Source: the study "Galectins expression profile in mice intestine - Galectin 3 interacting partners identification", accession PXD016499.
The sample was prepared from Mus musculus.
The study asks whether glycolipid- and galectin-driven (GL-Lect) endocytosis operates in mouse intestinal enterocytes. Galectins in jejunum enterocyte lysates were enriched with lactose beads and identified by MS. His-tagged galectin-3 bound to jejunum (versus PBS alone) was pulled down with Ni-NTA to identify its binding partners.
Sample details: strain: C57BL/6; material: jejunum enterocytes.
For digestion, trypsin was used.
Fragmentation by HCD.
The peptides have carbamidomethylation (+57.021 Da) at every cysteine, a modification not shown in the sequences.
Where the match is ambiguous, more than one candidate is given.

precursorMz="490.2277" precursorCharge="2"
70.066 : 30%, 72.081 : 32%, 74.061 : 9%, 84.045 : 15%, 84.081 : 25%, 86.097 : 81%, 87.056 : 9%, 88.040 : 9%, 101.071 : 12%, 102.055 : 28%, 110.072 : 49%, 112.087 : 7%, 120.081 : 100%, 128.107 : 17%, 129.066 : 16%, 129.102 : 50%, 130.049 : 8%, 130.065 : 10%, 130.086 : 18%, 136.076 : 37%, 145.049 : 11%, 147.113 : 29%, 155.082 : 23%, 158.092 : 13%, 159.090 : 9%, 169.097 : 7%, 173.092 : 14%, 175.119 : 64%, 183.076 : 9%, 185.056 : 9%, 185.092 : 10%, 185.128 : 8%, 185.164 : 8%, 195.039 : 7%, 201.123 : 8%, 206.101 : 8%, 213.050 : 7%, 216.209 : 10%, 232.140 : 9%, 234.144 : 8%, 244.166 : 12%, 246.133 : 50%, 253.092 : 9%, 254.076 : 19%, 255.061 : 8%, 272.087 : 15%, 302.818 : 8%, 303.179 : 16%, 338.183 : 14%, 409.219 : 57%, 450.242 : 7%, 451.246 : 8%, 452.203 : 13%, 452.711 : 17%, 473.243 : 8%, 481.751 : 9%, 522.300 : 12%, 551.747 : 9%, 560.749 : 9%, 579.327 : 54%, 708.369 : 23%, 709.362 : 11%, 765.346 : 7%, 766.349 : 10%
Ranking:
- [Acetyl]-NDEGIAYR: 0.80
Neutral mass: 978.441 Da
Assigned peaks:
ion	m/z
imm(E-H2O)	84.045
imm(L/I)	86.097
imm(N)	87.056
imm(D)	88.040
imm(E)	102.055
imm(R-NH3)	112.087
a1	129.066
imm(Y)	136.076
y1-NH3	158.092
y1	175.119
b2-H2O	254.076
b2-NH3	255.061
b2	272.087
y2	338.183
y3	409.219
y4	522.300
y5	579.327
y6	708.369